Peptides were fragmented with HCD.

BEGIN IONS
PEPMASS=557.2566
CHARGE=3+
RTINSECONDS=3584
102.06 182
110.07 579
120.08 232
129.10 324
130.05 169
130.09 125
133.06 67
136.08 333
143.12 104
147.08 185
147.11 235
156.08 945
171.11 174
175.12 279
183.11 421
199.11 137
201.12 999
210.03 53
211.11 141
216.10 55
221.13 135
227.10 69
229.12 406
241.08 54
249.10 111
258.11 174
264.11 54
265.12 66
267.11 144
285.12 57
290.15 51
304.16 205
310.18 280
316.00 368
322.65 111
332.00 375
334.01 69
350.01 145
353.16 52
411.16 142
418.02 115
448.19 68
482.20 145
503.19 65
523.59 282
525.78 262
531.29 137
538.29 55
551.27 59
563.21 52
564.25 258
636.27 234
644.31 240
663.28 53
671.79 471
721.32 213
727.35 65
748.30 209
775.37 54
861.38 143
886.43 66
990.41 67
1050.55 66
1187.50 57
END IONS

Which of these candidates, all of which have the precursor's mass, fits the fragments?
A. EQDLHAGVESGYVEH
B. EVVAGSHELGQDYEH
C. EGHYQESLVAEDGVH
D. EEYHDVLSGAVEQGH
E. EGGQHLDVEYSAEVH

Selected: B, EVVAGSHELGQDYEH.

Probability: 0.99
Ion assignments:
| m/z | ion |
|---|---|
| 156.08 | y1+ |
| 285.12 | y2+ |
| 448.19 | y3+ |
| 563.21 | y4+ |
| 748.30 | y6+ |
| 861.38 | y7+ |
| 990.41 | y8+ |
| 564.25 | y9++ |
| 636.27 | y11++ |
| 671.79 | y12++ |
| 721.32 | y13++ |
| 229.12 | b2+ |
| 267.11 | y2-H2O+ |
| 663.28 | y12-NH3++ |
| 211.11 | b2-H2O+ |
| 310.18 | b3-H2O+ |
| 102.06 | a1+ |
| 201.12 | a2+ |
| 143.12 | int. VA-CO |
| 171.11 | int. VA |
| 216.10 | int. AGS |
| 353.16 | int. AGSH |
| 411.16 | int. GSHE |
| 110.07 | Imm-H |
| 136.08 | Imm-Y |